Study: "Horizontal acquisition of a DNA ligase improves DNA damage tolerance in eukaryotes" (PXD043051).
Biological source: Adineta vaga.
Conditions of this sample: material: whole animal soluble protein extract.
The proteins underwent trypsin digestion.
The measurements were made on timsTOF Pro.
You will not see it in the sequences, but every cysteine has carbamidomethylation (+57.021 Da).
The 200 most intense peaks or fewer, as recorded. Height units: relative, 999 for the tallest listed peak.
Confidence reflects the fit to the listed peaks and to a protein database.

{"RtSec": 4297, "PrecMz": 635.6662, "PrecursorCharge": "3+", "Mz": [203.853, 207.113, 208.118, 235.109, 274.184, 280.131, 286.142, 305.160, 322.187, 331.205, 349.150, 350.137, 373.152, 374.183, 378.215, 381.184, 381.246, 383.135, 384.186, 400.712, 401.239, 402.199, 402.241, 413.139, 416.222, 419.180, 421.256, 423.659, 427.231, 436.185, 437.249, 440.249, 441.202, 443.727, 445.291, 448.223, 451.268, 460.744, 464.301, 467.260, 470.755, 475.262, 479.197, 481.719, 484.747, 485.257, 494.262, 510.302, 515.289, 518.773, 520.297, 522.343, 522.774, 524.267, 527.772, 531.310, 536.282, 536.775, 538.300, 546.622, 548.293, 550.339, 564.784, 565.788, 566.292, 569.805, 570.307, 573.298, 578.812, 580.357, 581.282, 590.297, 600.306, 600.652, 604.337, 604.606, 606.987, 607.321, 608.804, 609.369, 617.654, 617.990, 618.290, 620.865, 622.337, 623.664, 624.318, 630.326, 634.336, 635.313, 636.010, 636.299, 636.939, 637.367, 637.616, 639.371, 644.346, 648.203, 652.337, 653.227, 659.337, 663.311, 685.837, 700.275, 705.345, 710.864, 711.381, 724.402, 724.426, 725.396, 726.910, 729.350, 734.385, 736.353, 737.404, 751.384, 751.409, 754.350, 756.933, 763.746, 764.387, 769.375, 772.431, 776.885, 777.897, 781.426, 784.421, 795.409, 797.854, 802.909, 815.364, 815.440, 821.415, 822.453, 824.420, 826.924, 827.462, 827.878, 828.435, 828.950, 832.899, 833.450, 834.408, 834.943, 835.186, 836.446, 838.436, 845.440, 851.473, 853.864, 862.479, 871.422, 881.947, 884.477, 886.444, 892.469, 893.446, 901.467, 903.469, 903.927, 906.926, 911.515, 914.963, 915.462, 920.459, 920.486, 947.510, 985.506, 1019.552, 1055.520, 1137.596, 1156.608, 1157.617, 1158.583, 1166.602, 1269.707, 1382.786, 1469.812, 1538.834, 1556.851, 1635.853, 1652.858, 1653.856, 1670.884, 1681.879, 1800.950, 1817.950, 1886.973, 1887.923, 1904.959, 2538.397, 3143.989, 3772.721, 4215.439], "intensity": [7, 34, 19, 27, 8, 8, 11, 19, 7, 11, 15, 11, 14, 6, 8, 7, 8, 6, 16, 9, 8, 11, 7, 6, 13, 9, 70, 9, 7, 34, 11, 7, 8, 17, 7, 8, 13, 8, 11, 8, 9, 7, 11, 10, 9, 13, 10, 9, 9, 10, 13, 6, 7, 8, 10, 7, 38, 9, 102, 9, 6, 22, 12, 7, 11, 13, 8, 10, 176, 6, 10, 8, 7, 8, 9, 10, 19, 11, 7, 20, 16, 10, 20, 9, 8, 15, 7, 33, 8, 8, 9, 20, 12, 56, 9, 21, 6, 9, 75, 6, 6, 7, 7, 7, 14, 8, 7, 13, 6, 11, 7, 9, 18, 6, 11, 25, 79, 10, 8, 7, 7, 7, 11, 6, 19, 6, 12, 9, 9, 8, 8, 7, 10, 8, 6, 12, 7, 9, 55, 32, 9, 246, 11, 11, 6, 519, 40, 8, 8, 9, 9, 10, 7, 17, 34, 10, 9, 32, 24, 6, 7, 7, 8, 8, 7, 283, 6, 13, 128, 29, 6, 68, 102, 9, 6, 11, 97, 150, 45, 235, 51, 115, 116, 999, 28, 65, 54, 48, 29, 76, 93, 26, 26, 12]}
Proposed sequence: SFNSSIIHVSPSIDVFR, 99%
Mods: none | Formula: C86H133N23O26 | Monoisotopic mass: 1903.9792 Da | Intensity explained: 54% | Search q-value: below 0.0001 | Order taken from the database: P11-I13, F16-R17
Marked peaks: 207.113 -> a2; 235.109 -> b2; 305.160 -> y2-NH3; 322.187 -> y2; 349.150 -> b3; 401.239 -> internal SSII; 402.199 -> internal NSSI; 421.256 -> y3; 436.185 -> b4; 437.249 -> internal IHVS; 443.727 -> b8++; 451.268 -> internal SIIH; 460.744 -> y8++; 484.747 -> b9-NH3++; 527.772 -> b10-H2O++; 536.282 -> y4; 536.775 -> b10++; 569.805 -> y10-H2O++; 570.307 -> y10-H2O++ isotope; 578.812 -> y10++; 618.290 -> b6-H2O; 659.337 -> internal PSIDVF; 726.910 -> y13-NH3++; 815.440 -> y7-H2O; 833.450 -> y7; 886.444 -> b8; 903.469 -> y8-NH3; 920.486 -> y8; 985.506 -> b9; 1019.552 -> y9; 1055.520 -> b10-NH3; 1156.608 -> y10; 1269.707 -> y11; 1382.786 -> y12; 1469.812 -> y13; 1538.834 -> y14-H2O; 1556.851 -> y14; 1652.858 -> y15-H2O; 1653.856 -> y15-H2O isotope; 1670.884 -> y15; 1800.950 -> y16-NH3; 1817.950 -> y16